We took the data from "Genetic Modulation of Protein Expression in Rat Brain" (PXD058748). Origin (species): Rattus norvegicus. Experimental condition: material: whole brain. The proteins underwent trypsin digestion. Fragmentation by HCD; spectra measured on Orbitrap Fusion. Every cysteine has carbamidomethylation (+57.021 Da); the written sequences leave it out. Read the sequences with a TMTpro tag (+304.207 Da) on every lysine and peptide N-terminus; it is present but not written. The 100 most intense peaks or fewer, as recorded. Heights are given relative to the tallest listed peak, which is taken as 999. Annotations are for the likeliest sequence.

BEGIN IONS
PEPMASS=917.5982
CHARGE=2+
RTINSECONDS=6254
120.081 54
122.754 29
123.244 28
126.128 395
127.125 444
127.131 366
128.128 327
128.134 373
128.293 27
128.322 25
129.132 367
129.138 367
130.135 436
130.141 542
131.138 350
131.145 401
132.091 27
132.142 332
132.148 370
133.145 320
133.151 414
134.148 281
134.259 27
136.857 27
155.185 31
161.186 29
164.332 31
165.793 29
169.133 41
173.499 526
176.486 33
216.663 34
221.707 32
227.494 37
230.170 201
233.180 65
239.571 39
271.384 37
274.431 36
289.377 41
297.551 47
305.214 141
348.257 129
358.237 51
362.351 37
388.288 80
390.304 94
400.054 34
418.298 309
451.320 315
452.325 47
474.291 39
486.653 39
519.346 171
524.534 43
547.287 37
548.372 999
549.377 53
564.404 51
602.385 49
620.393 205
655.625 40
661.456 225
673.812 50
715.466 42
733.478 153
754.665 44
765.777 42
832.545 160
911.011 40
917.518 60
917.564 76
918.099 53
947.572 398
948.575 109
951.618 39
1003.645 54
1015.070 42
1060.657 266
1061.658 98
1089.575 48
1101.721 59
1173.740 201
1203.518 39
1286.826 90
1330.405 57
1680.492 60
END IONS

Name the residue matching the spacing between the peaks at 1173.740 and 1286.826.
Subtraction gives 113.086, which matches the residue mass of leucine or isoleucine (L/I) (113.084).

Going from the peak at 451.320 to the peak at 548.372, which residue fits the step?
The spacing of 97.052 matches proline (P), whose residue mass is 97.053.

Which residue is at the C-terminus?
Lysine, written K.

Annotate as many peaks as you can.
ion	m/z
reporter ion	126.128
reporter ion	127.125
reporter ion	127.131
reporter ion	128.128
reporter ion	128.134
reporter ion	129.132
reporter ion	129.138
reporter ion	130.135
reporter ion	130.141
reporter ion	131.138
reporter ion	131.145
reporter ion	132.142
reporter ion	132.148
reporter ion	133.145
reporter ion	133.151
reporter ion	134.148
whole tag	305.214
a1	390.304
b1	418.298
y1	451.320
y1 13C	452.325
b2	519.346
y2	548.372
y2 13C	549.377
b3-H2O	602.385
b3	620.393
y3	661.456
b4-H2O	715.466
b4	733.478
b5	832.545
b6	947.572
b6 13C	948.575
b7	1060.657
b7 13C	1061.658
y7	1101.721
b8	1173.740
b9	1286.826

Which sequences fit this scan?
LTTLVDLLLPK [very high, 99%]